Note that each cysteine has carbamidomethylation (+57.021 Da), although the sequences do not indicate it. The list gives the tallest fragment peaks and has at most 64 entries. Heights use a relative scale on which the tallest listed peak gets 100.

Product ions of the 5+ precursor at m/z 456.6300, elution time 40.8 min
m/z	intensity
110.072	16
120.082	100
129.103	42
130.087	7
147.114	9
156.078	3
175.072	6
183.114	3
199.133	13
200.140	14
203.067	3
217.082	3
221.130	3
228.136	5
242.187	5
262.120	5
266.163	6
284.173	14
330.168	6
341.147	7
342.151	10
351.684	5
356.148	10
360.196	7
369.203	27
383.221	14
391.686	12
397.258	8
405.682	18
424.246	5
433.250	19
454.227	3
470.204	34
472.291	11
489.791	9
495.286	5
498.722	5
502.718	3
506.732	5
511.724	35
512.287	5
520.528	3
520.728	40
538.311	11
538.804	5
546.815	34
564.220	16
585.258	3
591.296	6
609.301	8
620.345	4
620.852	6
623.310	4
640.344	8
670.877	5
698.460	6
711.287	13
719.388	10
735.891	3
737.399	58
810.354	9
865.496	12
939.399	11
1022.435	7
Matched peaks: 147.11 = y(1) +K | 284.17 = y(2) +H | 397.26 = y(3) +L | 199.13 = y(3)²⁺ | 512.29 = y(4) +D | 640.34 = y(5) +Q | 737.40 = y(6) +P | 369.20 = y(6)²⁺ | 865.50 = y(7) +K | 433.25 = y(7)²⁺ | 489.79 = y(8)²⁺ +I | 546.82 = y(9)²⁺ +N | 620.35 = y(10)²⁺ +F | 670.88 = y(11)²⁺ +T | 203.07 = b(2) +N(+0.98)S | 564.22 = b(5) +SHH | 711.29 = b(6) +F | 356.15 = b(6)²⁺ | 810.35 = b(7) +V | 405.68 = b(7)²⁺ | 939.40 = b(8) +E | 470.20 = b(8)²⁺ | 520.73 = b(9)²⁺ +T | 129.10 = y(1)-H2O | 130.09 = y(1)-NH3 | 266.16 = y(2)-H2O | 719.39 = y(6)-H2O | 360.20 = y(6)-H2O²⁺ | 424.25 = y(7)-H2O²⁺ | 1022.44 = b(9)-H2O | 511.72 = b(9)-H2O²⁺ | 585.26 = b(10)-H2O²⁺ | 175.07 = a(2) | 200.14 = internal NI-CO | 228.14 = internal NI | 242.19 = internal IK | 262.12 = internal FN | 330.17 = internal VET | 341.15 = internal PQD | 591.30 = internal PQDLH | 110.07 = H immonium | 120.08 = F immonium | 620.85 = y(10)²⁺+i
Candidates:
1. N(+0.98)SSHHFVETFNIKPQDLHK, 0.90
Modifications: deamidation on N1
Molecular formula: C102H151N29O31
Calculated monoisotopic mass: 2278.1131 Da
Protein match: HAUS augmin-like complex subunit 6 (HAUS6, Q7Z4H7)
Measured neutral mass: 2278.114 Da
Residues the ladder does not order: N1-S2, S3-H5

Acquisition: Organism(s): Homo sapiens. Enzyme used for proteolysis: trypsin. Fragmentation: HCD.